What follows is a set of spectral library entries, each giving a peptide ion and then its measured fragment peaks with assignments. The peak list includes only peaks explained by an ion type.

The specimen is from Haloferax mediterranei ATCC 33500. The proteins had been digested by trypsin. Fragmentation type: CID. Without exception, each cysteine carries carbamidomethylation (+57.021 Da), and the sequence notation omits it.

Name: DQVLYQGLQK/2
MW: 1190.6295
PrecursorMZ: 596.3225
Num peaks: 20
84.043 8 imm(Q-NH3)
86.095 12 imm(L/I)
88.038 14 a1
136.074 6 imm(Y)
244.093 100 b2
257.160 7 y2-H2O
258.141 4 y2-NH3
275.172 11 y2
326.139 10 b3-NH3
343.158 14 b3
388.248 8 y3
445.274 17 y4
456.244 9 b4
556.303 4 y5-NH3
573.332 7 y5
619.308 6 b5
736.398 21 y6
747.359 6 b6
849.481 62 y7
948.551 25 y8
Probability: 0.99

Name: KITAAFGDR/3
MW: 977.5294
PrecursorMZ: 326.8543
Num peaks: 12
84.080 31 imm(K-NH3)
120.080 100 imm(F)
165.082 8 y3-H2O++
175.117 27 y1
242.189 9 b2
247.622 16 y4++
290.143 13 y2
330.142 10 y3-NH3
347.166 52 y3
414.271 12 b4
485.308 33 b5
494.238 27 y4
Probability: 0.90

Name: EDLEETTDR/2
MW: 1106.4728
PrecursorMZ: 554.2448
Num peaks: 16
86.096 88 imm(L/I)
102.055 58 a1
175.119 55 y1
243.132 28 internal LE
245.077 75 b2
273.114 23 y2-NH3
340.150 44 b3-H2O
391.192 38 y3
432.205 49 y7++
469.189 42 b4-H2O
487.197 19 b4
492.243 100 y4
545.233 18 p-H2O++
621.282 72 y5
750.328 66 y6
863.411 19 y7
Probability: 0.99

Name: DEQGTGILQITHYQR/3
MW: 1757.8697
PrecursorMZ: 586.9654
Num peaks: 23
74.059 22 imm(T)
84.044 25 imm(E-H2O)
88.038 19 a1
101.071 62 imm(Q)
102.054 17 imm(E)
217.082 100 a2
242.148 22 internal LQ
245.077 45 b2
303.174 14 y2
352.671 15 y5++
529.789 21 y8++
530.295 28 y8++ isotope
580.957 19 p-H2O+++
614.836 13 y10++
665.356 26 y11++
693.883 37 y12++
704.345 21 y5
748.901 22 y13-H2O++
749.398 36 y13-NH3++
757.905 39 y13++
813.912 14 y14-NH3++
817.429 15 y6
1058.570 19 y8
Probability: 0.99